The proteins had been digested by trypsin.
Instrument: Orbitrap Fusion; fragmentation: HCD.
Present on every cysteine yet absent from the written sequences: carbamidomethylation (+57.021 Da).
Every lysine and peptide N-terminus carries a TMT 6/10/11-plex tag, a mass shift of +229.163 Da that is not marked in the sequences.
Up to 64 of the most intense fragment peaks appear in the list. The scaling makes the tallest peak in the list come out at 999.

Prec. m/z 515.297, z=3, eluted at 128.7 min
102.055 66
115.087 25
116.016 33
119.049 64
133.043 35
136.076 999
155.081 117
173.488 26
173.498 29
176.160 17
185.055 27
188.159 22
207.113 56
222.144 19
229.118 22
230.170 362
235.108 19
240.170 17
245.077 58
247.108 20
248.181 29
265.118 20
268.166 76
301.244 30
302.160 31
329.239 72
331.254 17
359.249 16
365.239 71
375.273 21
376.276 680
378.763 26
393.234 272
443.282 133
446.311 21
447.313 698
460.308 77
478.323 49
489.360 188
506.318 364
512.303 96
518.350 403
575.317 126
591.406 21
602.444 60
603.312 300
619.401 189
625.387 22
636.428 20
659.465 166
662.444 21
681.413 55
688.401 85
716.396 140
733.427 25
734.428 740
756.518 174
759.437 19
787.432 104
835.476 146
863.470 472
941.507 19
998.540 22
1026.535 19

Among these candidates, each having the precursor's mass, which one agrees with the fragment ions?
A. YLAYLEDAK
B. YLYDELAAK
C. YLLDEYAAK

Answer: C (YLLDEYAAK). The b and y ions that match come to 4 for A, 6 for B and 10 for C.

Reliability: 99%
Labelled peaks: 136.076 -> immonium Y, 734.428 -> b4, 447.313 -> y2, 376.276 -> y1, 863.470 -> b5, 518.350 -> y3, 506.318 -> b2, 230.170 -> tag ion, 393.234 -> b1, 619.401 -> b3, 835.476 -> a5, 365.239 -> a1, 102.055 -> immonium E, 245.077 -> internal DE, 207.113 -> internal YA-CO, 681.413 -> y4, 478.323 -> a2, 998.540 -> a6, 229.118 -> internal LD, 591.406 -> a3, 1026.535 -> b6, 235.108 -> internal YA, 359.249 -> y1-NH3
Further peaks fit a co-eluting peptide: VNCLAPGLIK (3+), giving 443.282 -> b2, 489.360 -> y2, 602.444 -> y3, 603.312 -> b3, 659.465 -> y4, 716.396 -> b4, 756.518 -> y5, 787.432 -> b5, 941.507 -> b7